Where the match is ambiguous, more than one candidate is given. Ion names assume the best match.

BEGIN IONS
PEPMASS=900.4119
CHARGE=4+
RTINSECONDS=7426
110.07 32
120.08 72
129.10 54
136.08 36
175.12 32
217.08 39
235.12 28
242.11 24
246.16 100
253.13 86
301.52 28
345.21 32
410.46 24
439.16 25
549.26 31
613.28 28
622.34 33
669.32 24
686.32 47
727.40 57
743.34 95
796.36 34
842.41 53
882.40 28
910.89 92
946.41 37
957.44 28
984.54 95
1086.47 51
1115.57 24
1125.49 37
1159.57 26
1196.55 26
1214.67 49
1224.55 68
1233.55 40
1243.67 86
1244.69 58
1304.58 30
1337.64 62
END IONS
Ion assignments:
* 175.12 = y1
* 246.16 = y2
* 549.26 = y5
* 686.32 = y6
* 743.34 = y7
* 842.41 = y8
* 957.44 = y9
* 1086.47 = y10
* 1233.55 = y11
* 1304.58 = y12
* 796.36 = y15++
* 910.89 = y18++
* 946.41 = y19++
* 1125.49 = b10
* 1224.55 = b11
* 1337.64 = b12
* 669.32 = b12++
* 1196.55 = a11
* 217.08 = internal TD
* 235.12 = internal HP
* 110.07 = immonium H
* 120.08 = immonium F
Assignment: FLEEHPGGEEVLLEQAGGDATDAFEDVGHSTDAR
Reliability: high
Protein match: Cytochrome b5 (DPMN_174108, A0A9D4IHK1) | Location: 35-68 | Residues whose order the peaks leave open: F1-E10, L13-Q15, G17-D19, A20-D22, S30-D32

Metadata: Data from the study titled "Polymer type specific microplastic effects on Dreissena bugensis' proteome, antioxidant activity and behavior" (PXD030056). organism=Dreissena rostriformis bugensis. The sample: material: digestive gland. Proteins were cut into peptides with trypsin. Instrument used: Q Exactive HF-X.